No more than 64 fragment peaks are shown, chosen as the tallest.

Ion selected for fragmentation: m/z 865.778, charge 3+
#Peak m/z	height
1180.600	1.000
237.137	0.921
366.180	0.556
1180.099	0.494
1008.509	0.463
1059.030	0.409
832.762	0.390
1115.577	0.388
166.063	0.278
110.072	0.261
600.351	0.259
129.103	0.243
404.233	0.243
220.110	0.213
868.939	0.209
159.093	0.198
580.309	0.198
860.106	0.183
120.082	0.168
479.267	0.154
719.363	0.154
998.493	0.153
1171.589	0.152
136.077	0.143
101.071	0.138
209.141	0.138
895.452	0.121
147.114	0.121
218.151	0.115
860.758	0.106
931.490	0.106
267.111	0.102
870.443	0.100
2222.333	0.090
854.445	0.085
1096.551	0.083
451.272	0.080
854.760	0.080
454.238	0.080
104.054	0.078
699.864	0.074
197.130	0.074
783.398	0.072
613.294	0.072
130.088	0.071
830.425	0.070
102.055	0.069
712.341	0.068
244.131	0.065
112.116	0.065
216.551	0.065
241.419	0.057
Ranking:
1. VHELTPEERQAFVEAMQPVWAK 0.99
Intensity explained: 78% | Bonds covered: 11 of 21 | Source protein: C4-dicarboxylate-binding protein DctP (SAMN02745219_01625, A0A1M6G534) | Location: 301-322 | Residues whose order the peaks leave open: V1-H2, P6-E7, E8-F12, V13-A15, M16-Q17, P18-V19
Interpreted peaks:
- imm. Q, 101.071
- imm. E, 102.055
- imm. M, 104.054
- imm. H, 110.072
- imm. F, 120.082
- y1-H2O+, 129.103
- y1-NH3+, 130.088
- y1+, 147.114
- imm. W, 159.093
- internal-PV, 197.130
- a2+, 209.141
- y2+, 218.151
- b2+, 237.137
- internal-HE, 267.111
- b3+, 366.180
- y3+, 404.233
- a4+, 451.272
- b4+, 479.267
- b5+, 580.309
- y5+, 600.351
- b12++, 719.363
- precursor-NH3+++, 860.106
- b15++, 868.939
- y15++, 895.452
- b17++, 998.493
- y17++, 1008.509
- y18++, 1059.030
- b19++, 1096.551
- y19++, 1115.577
- y20-NH3++, 1171.589
- y20++, 1180.099
- b20-H2O++, 1180.600

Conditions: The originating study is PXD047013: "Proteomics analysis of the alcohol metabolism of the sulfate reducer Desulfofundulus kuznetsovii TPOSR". The sample originates from Desulfofundulus sp. TPOSR. Experimental condition: strain: TPOSR (DSM 110707); genome: GCF_011393055.1; material: cells; treatment: methanol (20 mM) as electron donor; time: mid-exponential phase. The enzyme used for digestion was trypsin. Acquisition details: instrument Orbitrap Exploris 480, fragmentation HCD.